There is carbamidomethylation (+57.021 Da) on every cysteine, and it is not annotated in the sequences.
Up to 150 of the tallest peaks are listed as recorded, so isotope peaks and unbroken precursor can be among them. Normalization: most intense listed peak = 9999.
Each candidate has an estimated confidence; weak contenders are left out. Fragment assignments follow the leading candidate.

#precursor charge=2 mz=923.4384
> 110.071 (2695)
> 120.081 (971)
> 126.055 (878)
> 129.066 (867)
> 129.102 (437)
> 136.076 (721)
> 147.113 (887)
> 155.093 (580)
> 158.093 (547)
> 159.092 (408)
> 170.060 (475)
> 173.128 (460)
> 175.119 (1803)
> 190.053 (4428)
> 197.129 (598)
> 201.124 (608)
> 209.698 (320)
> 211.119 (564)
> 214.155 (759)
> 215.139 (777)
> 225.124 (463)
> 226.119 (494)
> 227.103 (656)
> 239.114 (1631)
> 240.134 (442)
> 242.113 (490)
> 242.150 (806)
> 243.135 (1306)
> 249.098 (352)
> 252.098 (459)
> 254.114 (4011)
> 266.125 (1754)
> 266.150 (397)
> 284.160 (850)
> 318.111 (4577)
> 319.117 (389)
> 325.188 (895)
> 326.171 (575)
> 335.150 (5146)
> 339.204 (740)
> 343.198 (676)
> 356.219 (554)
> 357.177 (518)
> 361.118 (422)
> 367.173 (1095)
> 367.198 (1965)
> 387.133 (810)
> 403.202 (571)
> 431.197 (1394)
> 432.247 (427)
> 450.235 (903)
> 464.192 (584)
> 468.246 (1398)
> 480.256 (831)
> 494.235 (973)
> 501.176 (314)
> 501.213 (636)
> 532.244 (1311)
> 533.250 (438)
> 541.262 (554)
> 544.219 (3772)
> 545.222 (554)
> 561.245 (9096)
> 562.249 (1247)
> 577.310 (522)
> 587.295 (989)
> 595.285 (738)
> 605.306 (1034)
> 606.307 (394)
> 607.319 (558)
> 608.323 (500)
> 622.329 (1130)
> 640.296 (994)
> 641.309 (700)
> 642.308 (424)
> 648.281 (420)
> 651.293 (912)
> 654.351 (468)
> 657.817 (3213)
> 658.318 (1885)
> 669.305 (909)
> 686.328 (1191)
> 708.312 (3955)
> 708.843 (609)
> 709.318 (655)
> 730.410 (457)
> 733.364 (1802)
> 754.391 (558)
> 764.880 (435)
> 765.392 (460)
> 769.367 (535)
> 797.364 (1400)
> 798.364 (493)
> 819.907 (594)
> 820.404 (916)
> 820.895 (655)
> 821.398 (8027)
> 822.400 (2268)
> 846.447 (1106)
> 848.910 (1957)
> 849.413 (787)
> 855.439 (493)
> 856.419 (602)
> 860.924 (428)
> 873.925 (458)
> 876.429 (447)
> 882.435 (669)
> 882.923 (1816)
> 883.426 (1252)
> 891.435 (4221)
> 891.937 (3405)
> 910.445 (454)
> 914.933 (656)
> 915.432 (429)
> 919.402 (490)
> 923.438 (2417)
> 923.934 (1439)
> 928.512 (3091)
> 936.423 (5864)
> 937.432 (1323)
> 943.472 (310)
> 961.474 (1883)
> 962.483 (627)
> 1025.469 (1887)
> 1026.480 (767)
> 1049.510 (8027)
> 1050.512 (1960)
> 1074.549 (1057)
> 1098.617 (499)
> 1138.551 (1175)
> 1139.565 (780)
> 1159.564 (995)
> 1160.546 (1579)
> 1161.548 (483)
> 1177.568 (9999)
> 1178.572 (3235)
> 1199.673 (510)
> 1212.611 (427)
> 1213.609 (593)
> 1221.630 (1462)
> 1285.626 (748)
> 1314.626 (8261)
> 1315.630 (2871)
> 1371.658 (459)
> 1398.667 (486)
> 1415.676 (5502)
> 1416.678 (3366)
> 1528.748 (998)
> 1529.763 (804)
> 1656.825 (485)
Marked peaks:
175.119  y1
335.150  y2
464.192  y3
561.245  y4
708.312  y5
821.398  y6
936.423  y7
1049.510  y8
1177.568  y9
1314.626  y10
657.817  y10^2
1415.676  y11
1528.748  y12
764.880  y12^2
1656.825  y13
190.053  b1
318.111  b2
431.197  b3
532.244  b4
669.305  b5
797.364  b6
910.445  b7
1025.469  b8
1138.551  b9
1285.626  b10
158.093  y1-NH3
544.219  y4-NH3
919.402  y7-NH3
1159.564  y9-H2O
1160.546  y9-NH3
819.907  y13-H2O^2
820.404  y13-NH3^2
254.114  b2-CH4SO
367.198  b3-CH4SO
468.246  b4-CH4SO
605.306  b5-CH4SO
651.293  b5-H2O
733.364  b6-CH4SO
846.447  b7-CH4SO
961.474  b8-CH4SO
1221.630  b10-CH4SO
403.202  a3
641.309  a5
769.367  a6
891.435  parent-CH4SO^2
923.438  parent^2
197.129  internal-LT-H2O
211.119  internal-TH-CO
214.155  internal-QL-CO
215.139  internal-LT
227.103  internal-PE
239.114  internal-TH
242.150  internal-QL
266.125  internal-HQ
325.188  internal-QLT-H2O
343.198  internal-QLT
357.177  internal-QLD
367.173  internal-THQ
387.133  internal-PEC
480.256  internal-QLTH
494.235  internal-HQLD
110.071  imm. H
120.081  imm. F
319.117  b2 iso1
533.250  b4 iso1
545.222  y4-NH3 iso1
562.249  y4 iso1
606.307  b5-CH4SO iso1
642.308  a5 iso1
658.318  y10^2 iso1
709.318  y5 iso1
798.364  b6 iso1
822.400  y6 iso1
891.937  parent-CH4SO^2 iso1
923.934  parent^2 iso1
937.432  y7 iso1
962.483  b8-CH4SO iso1
1026.480  b8 iso1
1050.512  y8 iso1
1161.548  y9-NH3 iso1
1178.572  y9 iso1
1315.630  y10 iso1
1416.678  y11 iso1
1529.763  y12 iso1
Top hit: (ac)-M(ox)QLTHQLDLFPECR
Estimated probability: 99%
Mods: acetylation on the N-terminus and oxidation on M1; Theoretical neutral mass: 1844.8549 Da; Mass error: +4.0 ppm; Explained intensity: 79%; Taxon: Homo sapiens; Neutral mass: 1844.862 Da; Order taken from the database: none

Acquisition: The biological source of the sample is Homo sapiens. Sample conditions: clinical group: histologically normal; time: adult; material: natural killer cells; extract: SDS-PAGE gel protein fractionation; method: gel fractionation, LTQ Orbitrap Elite; fraction: 21. The proteins had been digested by trypsin. Fragmentation mode: HCD.